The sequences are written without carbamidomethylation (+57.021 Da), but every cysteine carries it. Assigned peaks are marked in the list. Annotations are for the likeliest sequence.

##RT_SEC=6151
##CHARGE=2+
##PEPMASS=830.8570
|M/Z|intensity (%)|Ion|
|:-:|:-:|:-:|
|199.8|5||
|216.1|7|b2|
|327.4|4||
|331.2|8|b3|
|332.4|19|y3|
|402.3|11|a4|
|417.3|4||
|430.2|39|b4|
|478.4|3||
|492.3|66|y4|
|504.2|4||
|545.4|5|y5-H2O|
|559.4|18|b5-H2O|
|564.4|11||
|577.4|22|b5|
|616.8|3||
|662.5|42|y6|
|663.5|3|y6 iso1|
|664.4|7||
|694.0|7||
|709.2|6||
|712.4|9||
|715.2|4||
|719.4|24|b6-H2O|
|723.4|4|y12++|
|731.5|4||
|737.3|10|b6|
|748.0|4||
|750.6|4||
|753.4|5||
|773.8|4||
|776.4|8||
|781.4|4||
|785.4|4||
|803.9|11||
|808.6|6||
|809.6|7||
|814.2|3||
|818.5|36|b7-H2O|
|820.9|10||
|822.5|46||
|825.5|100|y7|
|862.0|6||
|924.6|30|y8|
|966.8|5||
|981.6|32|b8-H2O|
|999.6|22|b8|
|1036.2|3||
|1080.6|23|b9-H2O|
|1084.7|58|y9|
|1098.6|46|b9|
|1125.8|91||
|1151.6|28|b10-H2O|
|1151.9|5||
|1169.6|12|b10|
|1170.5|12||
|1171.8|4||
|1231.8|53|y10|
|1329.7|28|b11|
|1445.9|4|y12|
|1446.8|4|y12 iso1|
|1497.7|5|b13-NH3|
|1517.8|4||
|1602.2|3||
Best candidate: NTDVFCVYVACGQK (confidence 99%)
Mods: only the fixed ones
Elemental formula: C71H109N19O23S2
Error: -23.5 ppm
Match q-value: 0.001
Taxon: Desulfonema limicola
Residues whose order the peaks leave open: N1-T2, G12-K14

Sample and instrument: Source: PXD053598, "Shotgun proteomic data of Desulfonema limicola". Material from Desulfonema limicola str. Jadebusen was analysed. Experimental condition: strain: Jadebusen; material: cells; extract: whole-cell urea/thiourea lysate, tryptic in-solution digest (shotgun). Digestion protease: trypsin. The instrument was Bruker Daltonics amaZon series. MS2 resolution: low (0.5 m/z tolerance).